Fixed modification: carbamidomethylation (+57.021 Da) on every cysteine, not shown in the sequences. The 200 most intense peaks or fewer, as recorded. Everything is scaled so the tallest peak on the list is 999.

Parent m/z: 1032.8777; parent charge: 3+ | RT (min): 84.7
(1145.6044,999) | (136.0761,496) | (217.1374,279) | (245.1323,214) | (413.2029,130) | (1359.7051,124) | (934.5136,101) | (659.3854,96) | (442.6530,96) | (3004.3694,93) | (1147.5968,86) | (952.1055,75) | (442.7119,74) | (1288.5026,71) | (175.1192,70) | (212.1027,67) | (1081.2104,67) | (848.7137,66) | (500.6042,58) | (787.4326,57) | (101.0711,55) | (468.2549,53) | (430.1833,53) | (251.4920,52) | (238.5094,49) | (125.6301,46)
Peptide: MIYTVTINPSLDYIIDVPNFQTGVLNR
Match confidence: fairly confident, 90%
PTMs: none
Molecular formula: C141H222N34O42S
Monoisotopic mass: 3095.6002 Da
Precursor mass error: +3.6 ppm
Share of listed intensity explained: 73%
Neutral mass: 3095.611 Da
Order taken from the database: M1-I2, Y3-I15, D16-V17, P18-N19, F20-Q21, T22-N26
Marked peaks: 1145.60 y10; 136.08 immonium Y; 217.14 a2; 245.13 b2; 413.20 internal-PSLD; 1359.71 y12; 934.51 y8; 659.39 y6; 175.12 y1; 212.10 internal-NP; 101.07 immonium Q

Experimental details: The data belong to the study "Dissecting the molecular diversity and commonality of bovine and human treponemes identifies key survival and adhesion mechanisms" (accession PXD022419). Recorded for this sample: material: cell pellet. Proteins were cut into peptides with trypsin. What were the spectra measured on? Q Exactive.